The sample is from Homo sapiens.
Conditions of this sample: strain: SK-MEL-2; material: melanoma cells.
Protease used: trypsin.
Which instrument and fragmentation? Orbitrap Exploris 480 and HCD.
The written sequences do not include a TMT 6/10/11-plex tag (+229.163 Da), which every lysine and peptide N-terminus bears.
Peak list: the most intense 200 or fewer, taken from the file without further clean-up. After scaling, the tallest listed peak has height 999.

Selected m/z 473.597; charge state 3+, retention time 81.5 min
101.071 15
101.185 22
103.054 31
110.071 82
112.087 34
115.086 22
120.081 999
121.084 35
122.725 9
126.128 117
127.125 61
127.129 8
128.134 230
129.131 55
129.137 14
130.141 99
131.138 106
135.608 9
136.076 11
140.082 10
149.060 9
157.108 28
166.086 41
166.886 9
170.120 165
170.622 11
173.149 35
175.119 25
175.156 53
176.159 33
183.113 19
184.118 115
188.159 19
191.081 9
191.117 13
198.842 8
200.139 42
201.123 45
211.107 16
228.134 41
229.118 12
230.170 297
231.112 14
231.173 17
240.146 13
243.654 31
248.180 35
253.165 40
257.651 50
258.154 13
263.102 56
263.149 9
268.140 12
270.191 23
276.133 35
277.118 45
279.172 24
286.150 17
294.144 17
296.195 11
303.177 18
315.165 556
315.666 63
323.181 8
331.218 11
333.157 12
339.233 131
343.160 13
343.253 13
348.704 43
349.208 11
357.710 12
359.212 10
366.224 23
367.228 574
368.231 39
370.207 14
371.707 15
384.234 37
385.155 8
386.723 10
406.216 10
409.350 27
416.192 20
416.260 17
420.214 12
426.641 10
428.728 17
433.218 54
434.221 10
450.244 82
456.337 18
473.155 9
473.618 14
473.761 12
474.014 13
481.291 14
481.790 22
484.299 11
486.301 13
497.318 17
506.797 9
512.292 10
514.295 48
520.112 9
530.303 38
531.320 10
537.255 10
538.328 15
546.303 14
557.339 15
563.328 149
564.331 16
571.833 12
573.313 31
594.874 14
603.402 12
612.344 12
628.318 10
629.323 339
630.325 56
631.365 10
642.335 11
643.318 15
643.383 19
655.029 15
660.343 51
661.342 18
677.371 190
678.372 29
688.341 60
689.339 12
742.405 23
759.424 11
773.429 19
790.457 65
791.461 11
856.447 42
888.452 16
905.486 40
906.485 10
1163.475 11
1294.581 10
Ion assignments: y1 = 166.086, y2 = 294.144, y3 = 450.244, y4 = 563.328, y5 = 677.371, y6 = 790.457, y7 = 905.486, b1 = 367.228, b1(2+) = 184.118, b2 = 514.295, b2(2+) = 257.651, b3 = 629.323, b3(2+) = 315.165, b4 = 742.405, b4(2+) = 371.707, b5 = 856.447, b5(2+) = 428.728, y2-H2O = 276.133, y2-NH3 = 277.118, y3-NH3 = 433.218, y4-NH3 = 546.303, y5-NH3 = 660.343, y6-NH3 = 773.429, y7-NH3 = 888.452, b5-NH3(2+) = 420.214, a1 = 339.233, a2 = 486.301, LN-CO internal = 200.139, DL-CO internal = 201.123, LN internal = 228.134, DL internal = 229.118, FD internal = 263.102, LR internal = 270.191, DLN internal = 343.160, NLR internal = 384.234, LNLR internal = 497.318, NLRQ internal = 512.292, Q immonium = 101.071, H immonium = 110.071, R-NH3 immonium = 112.087, F immonium = 120.081, tag ion = 230.170, tag reporter = 126.128, tag reporter = 127.125, tag reporter = 127.129, tag reporter = 128.134, tag reporter = 129.131, tag reporter = 129.137, tag reporter = 130.141, tag reporter = 131.138, F immonium+i = 121.084, tag ion+i = 231.173, b2(2+)+i = 258.154, b3(2+)+i = 315.666, b1+i = 368.231, y3-NH3+i = 434.221, y4+i = 564.331, b3+i = 630.325, y5-NH3+i = 661.342, y5+i = 678.372, y6+i = 791.461, y7+i = 906.485
Matches:
1. HFDLNLRQF (confidence 0.99)
Explained intensity: 78%
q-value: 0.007
Protein match: WD repeat-containing protein 46 (WDR46, O15213)
Taxon: Homo sapiens
Precursor neutral mass: 1417.769 Da
Specificity: one end was not made by the enzyme
Order taken from the database: none